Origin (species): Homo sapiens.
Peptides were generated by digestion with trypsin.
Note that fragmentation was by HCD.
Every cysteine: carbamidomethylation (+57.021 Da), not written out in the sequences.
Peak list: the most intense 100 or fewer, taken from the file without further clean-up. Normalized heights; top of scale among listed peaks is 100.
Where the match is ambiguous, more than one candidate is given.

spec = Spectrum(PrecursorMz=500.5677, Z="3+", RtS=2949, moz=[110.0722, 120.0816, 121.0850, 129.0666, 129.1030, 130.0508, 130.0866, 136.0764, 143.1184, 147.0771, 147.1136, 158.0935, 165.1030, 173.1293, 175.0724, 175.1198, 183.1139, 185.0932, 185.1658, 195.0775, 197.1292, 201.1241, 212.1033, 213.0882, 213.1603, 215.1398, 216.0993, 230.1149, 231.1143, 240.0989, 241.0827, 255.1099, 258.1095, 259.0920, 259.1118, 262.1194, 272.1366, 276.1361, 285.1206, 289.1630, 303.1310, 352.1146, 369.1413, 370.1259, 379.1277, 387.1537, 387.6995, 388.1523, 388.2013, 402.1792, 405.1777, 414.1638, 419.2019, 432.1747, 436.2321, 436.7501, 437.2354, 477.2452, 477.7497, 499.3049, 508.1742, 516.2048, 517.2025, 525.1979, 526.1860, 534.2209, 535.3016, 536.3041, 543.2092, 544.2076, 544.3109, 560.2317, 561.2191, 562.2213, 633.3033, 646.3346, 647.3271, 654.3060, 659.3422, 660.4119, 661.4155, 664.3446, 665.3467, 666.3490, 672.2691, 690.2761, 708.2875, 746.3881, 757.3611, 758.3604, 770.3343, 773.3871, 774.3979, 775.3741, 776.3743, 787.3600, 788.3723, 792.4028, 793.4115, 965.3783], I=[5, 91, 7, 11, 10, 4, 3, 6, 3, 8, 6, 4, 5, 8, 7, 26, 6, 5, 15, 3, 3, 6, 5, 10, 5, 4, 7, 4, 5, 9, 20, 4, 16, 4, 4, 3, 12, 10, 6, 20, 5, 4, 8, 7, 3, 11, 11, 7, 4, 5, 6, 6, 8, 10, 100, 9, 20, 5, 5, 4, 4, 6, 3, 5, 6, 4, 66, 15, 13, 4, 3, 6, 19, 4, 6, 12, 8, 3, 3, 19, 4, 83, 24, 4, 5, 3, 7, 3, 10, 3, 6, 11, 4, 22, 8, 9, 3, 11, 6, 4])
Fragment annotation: {"175.1198": "y1+", "289.1630": "y2+", "436.2321": "y3+", "535.3016": "y4+", "664.3446": "y5+", "792.4028": "y6+", "175.0724": "b2+", "303.1310": "b3+", "432.1747": "b4+", "561.2191": "b5+", "708.2875": "b6+", "158.0935": "y1-NH3+", "272.1366": "y2-NH3+", "419.2019": "y3-NH3+", "646.3346": "y5-H2O+", "775.3741": "y6-NH3+", "387.6995": "y6-H2O++", "654.3060": "y10-H2O++", "285.1206": "b3-H2O+", "414.1638": "b4-H2O+", "543.2092": "b5-H2O+", "690.2761": "b6-H2O+", "147.0771": "a2+", "216.0993": "internal SQ", "230.1149": "internal QQ[+0.9840]-CO", "241.0827": "internal Q[+0.9840]E-H2O", "258.1095": "internal QQ[+0.9840]", "259.0920": "internal Q[+0.9840]E", "262.1194": "internal FN", "276.1361": "internal FQ", "369.1413": "internal QQ[+0.9840]E-H2O", "387.1537": "internal QQ[+0.9840]E", "405.1777": "internal EFQ", "534.2209": "internal QQ[+0.9840]EF", "120.0816": "Imm-F", "121.0850": "Imm-F M+1", "259.1118": "internal QQ[+0.9840] M+1", "388.2013": "y6-H2O++ M+1", "437.2354": "y3+ M+1", "536.3041": "y4+ M+1", "544.2076": "b5-H2O+ M+1", "562.2213": "b5+ M+1", "665.3467": "y5+ M+1", "666.3490": "y5+ M+2", "776.3743": "y6-NH3+ M+1", "793.4115": "y6+ M+1"}
Candidates:
1. SSQQ[+0.9840]EFQEVFNR [near certain]
Modifications: deamidation on Q4; Molecular formula: C64H94N18O24; Precursor error: +8.3 ppm; Matched intensity: 70%; Protein match: ATPase family gene 2 protein homolog B (AFG2B, Q9BVQ7); Location: 609-620; Precursor neutral mass: 1498.681 Da; Stretches of unproven order: none